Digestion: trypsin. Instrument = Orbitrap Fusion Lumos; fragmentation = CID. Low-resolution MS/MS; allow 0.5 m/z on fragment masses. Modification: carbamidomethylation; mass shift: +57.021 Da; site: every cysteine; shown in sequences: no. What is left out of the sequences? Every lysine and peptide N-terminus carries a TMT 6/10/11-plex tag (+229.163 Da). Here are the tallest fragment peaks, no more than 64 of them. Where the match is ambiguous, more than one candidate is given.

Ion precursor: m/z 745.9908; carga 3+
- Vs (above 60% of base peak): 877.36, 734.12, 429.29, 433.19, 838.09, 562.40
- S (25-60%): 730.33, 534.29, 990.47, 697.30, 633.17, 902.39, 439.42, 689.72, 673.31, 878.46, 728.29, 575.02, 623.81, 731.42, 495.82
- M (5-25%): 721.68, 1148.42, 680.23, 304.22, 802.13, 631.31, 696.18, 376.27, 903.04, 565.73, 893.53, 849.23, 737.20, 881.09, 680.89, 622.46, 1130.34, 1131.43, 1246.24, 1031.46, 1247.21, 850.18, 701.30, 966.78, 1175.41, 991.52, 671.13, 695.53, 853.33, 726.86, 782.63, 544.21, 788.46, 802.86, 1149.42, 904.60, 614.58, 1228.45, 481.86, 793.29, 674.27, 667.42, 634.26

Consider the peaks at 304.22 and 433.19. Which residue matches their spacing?
gap=128.97; residue=glutamate (E); residue mass=129.04

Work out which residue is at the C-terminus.
R, that is, arginine.

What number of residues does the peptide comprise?
Number of residues: 17.

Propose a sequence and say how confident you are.
AQPFGFIDS[+79.9663]DTDAEEER 85%; AQPFGFIDSDT[+79.9663]DAEEER 15%

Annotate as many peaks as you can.
m/z 304.22: y2
m/z 429.29: b2
m/z 433.19: y3
m/z 544.21: y4-18 or b8-18^2+
m/z 623.81: y10^2+
m/z 631.31: y11-98^2+
m/z 633.17: y5
m/z 634.26: y5 M+1
m/z 673.31: b4
m/z 674.27: b4 M+1
m/z 680.23: y11^2+
m/z 730.33: b5
m/z 731.42: b5 M+1
m/z 793.29: b12-18^2+
m/z 838.09: b13^2+
m/z 849.23: y7
m/z 853.33: b14-98^2+
m/z 877.36: b6
m/z 878.46: b6 M+1
m/z 893.53: b14-18^2+
m/z 902.39: b14^2+
m/z 904.60: y15^2+
m/z 966.78: b15^2+
m/z 990.47: b7
m/z 991.52: b7 M+1
m/z 1031.46: b16^2+
m/z 1246.24: y10
m/z 1247.21: y10 M+1

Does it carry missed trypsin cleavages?
There are none.

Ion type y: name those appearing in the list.
y2, y3, y5, y7, y10, y11 and y15.

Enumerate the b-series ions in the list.
b2, b4, b5, b6, b7, b13, b14, b15 and b16.

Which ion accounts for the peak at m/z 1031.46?
The peak at m/z 1031.46 is assigned to b16^2+, which represents the first 16 residues (AQPFGFIDSDTDAEEE), charge 2+.